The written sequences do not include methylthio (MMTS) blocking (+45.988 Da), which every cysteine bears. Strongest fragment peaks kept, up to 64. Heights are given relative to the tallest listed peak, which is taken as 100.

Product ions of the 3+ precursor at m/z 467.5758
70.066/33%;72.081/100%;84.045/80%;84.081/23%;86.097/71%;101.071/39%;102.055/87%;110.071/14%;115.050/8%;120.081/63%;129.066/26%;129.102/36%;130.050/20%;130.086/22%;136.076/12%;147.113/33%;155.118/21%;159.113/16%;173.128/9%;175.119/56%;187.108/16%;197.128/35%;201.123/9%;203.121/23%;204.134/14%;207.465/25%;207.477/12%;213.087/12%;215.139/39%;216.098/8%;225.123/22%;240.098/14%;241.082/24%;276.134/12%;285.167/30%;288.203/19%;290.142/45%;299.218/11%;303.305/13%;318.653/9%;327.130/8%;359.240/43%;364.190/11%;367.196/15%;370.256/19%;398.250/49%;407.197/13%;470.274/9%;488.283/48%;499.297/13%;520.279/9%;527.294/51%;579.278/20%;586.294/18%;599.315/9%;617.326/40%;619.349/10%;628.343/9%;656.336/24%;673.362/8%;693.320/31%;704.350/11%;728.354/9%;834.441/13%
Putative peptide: RQLEEQEEALR (confidence 99%)
Molecular formula: C57H97N19O22
Calculated monoisotopic mass: 1399.7056 Da
Mass error: +0.0 ppm
Intensity explained: 43%
Backbone bonds with an ion: 9 of 10
Organism: Mus musculus
Labelled peaks:
| m/z | ion |
|---|---|
| 84.045 | immonium E-H2O |
| 86.097 | immonium L/I |
| 101.071 | immonium Q |
| 102.055 | immonium E |
| 175.119 | y1+ |
| 285.167 | b2+ |
| 288.203 | y2+ |
| 359.240 | y3+ |
| 364.190 | y6-H2O++ |
| 370.256 | a3+ |
| 398.250 | b3+ |
| 470.274 | y4-H2O+ |
| 488.283 | y4+ |
| 499.297 | a4+ |
| 527.294 | b4+ |
| 599.315 | y5-H2O+ |
| 617.326 | y5+ |
| 628.343 | a5+ |
| 656.336 | b5+ |
| 728.354 | y6-NH3+ |

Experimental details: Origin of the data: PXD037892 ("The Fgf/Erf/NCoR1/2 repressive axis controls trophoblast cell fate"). The sample was taken from Mus musculus. Experimental condition: strain: TSGFP trophoblast stem cell line; material: trophoblast stem cells; genotype: Tbl1x-3xFlag overexpression; treatment: PD0325901; dose: 3 µM; extract: anti-FLAG co-immunoprecipitation of nuclear extract, on-bead digest; method: Q Exactive HF. The peptides come from proteins digested with trypsin. MS2 fragmentation method: HCD.